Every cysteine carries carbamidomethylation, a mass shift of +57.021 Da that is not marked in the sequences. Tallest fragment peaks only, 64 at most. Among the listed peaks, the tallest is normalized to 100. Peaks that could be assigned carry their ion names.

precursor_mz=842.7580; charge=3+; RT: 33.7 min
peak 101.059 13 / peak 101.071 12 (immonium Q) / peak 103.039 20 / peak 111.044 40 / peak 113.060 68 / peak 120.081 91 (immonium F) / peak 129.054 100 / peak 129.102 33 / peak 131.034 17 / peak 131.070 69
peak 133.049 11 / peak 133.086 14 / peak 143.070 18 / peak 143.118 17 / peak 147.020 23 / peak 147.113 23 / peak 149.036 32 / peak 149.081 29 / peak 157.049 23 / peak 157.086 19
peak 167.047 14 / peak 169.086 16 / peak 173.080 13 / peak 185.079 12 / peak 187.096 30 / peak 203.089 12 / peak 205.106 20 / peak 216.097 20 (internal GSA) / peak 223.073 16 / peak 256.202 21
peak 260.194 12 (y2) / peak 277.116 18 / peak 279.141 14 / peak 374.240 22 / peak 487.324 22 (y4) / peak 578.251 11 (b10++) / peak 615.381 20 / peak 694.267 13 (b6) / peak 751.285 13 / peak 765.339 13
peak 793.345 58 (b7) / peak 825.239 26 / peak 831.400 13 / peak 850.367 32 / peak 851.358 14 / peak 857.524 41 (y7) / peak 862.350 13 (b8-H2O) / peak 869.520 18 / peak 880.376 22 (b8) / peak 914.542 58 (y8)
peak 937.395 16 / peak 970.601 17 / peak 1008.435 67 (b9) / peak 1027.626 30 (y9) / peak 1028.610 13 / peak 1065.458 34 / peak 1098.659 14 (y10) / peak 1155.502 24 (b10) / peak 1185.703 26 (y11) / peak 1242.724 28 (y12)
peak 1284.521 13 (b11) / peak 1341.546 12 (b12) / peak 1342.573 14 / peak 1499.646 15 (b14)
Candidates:
1) DSGRDYVSQFEGSALGKQ[+0.9840]LNLKL - 80%
2) DSGRDYVSQFEGSALGKQLN[+0.9840]LKL - 5%
Precursor neutral mass: 2525.252 Da

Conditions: Material from Homo sapiens was analysed. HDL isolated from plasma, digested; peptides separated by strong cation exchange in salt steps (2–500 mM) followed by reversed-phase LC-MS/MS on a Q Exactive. How were the ions fragmented? By HCD.